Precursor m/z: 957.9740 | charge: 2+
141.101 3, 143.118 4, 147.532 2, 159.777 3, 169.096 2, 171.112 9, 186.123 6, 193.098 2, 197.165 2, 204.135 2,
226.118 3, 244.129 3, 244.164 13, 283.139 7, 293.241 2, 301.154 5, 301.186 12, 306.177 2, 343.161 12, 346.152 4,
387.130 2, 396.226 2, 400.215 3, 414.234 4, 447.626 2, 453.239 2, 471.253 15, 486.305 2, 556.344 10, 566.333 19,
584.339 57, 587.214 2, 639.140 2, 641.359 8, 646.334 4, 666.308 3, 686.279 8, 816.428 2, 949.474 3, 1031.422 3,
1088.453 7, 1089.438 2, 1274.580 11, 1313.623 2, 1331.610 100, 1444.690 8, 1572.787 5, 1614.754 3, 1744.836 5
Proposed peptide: unknown

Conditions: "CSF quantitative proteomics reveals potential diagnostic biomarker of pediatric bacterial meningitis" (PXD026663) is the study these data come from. Sample from Homo sapiens. Proteolysis was carried out with trypsin. These spectra were measured on Q Exactive. These are deconvoluted peaks, so an ion of higher charge, the precursor included, can appear at its 1+ m/z.